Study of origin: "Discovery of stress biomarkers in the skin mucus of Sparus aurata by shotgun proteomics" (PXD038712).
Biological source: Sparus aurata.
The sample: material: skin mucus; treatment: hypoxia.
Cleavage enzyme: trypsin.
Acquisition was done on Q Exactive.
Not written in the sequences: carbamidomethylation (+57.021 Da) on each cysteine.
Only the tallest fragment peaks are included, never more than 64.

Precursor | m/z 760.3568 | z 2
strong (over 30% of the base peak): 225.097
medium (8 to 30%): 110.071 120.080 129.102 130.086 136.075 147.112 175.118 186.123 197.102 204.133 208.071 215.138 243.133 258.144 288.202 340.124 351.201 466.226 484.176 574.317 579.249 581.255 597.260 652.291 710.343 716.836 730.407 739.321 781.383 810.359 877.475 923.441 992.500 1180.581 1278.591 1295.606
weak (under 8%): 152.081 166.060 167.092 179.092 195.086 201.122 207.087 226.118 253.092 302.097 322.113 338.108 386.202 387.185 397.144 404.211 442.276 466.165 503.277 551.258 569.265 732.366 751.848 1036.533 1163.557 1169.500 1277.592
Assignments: 147.112 -> y1 +K, 204.133 -> y2 +G, 351.201 -> y3 +F, 466.226 -> y4 +D, 581.255 -> y5 +D, 652.291 -> y6 +A, 739.321 -> y7 +S, 810.359 -> y8 +A, 923.441 -> y9 +L, 1036.533 -> y10 +L, 1180.581 -> y12 +GS, 1295.606 -> y13 +D, 716.836 -> y14^2 +H, 225.097 -> b2 +SH, 340.124 -> b3 +D, 397.144 -> b4 +G, 484.176 -> b5 +S, 597.260 -> b6 +L, 710.343 -> b7 +L, 781.383 -> b8 +A, 1169.500 -> b12, 129.102 -> y1-H2O, 130.086 -> y1-NH3, 186.123 -> y2-H2O, 1163.557 -> y12-NH3, 1277.592 -> y13-H2O, 207.087 -> b2-H2O, 322.113 -> b3-H2O, 466.165 -> b5-H2O, 579.249 -> b6-H2O, 197.102 -> a2, 569.265 -> a6, 201.122 -> SL internal, 253.092 -> HD internal, 258.144 -> GSL internal, 302.097 -> ADD internal, 110.071 -> Imm-H, 120.080 -> Imm-F
Candidates, best first:
* SHDGSLLASADDFGK, probability 99%
Modified residues: none; Molecular formula: C64H98N18O25; Theoretical neutral mass: 1518.6951 Da; Backbone bonds with an ion: 14 of 14; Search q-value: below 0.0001; Taxon: Sparus aurata; Precursor neutral mass: 1518.699 Da